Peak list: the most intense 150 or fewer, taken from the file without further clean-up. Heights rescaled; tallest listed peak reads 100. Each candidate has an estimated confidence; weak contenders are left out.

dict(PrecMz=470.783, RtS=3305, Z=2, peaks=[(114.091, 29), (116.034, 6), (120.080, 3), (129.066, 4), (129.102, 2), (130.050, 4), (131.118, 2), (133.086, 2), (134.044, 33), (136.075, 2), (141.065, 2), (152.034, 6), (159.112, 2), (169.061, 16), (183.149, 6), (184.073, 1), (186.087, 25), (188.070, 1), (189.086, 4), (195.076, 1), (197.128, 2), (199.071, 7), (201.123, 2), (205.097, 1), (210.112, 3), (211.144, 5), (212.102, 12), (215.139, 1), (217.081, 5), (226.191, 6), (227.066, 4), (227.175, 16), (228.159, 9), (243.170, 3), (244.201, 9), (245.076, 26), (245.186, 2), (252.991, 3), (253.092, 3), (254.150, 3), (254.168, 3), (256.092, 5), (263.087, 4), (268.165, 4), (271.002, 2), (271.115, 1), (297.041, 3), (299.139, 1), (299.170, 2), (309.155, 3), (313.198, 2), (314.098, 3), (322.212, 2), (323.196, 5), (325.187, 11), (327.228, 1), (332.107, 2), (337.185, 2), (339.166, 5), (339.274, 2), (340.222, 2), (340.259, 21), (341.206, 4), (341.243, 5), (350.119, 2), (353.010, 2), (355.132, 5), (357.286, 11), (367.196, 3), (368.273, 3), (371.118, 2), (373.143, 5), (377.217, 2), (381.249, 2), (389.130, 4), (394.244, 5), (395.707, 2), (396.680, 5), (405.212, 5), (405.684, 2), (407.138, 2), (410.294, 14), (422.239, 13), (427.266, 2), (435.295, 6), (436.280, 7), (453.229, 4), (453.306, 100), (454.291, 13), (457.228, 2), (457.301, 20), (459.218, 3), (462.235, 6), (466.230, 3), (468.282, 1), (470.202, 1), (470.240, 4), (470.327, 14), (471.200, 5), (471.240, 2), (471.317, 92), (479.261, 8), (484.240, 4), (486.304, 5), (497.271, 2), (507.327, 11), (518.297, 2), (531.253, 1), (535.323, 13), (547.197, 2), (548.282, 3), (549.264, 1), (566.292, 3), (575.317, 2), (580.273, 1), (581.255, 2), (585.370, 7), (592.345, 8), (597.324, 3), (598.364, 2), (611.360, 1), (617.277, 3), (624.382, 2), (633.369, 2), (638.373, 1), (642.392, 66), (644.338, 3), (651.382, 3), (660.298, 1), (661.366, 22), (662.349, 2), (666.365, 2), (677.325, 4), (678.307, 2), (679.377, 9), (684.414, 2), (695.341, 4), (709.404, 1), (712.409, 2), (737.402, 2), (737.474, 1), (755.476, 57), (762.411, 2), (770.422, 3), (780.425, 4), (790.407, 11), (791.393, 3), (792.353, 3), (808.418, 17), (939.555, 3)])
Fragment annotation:
486.304 y4
585.370 y5 +V
642.392 y6 +G
755.476 y7 +I
186.087 b2 +GQ
299.170 b3 +I
611.360 b6 +GVR
712.409 b7 +T
114.091 y1-H2O
211.144 y2-H2O
624.382 y6-H2O
169.061 b2-NH3
339.166 b4-NH3
684.414 a7
313.198 int GVR
Sequence: GQIGVRTPL - near certain
Mods: none; Cleavages seen: 6 of 8; Taxon: Homo sapiens; Order not shown by the fragments: G1-Q2, P8-L9

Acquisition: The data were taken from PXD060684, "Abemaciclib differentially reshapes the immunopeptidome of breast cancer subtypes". Source species: Homo sapiens. Experimental condition: strain: CAMA-1; material: cell line; health: breast adenocarcinoma (HR+); treatment: abemaciclib. Enzyme field: none; sample not digested. MS/MS acquired on LTQ FT.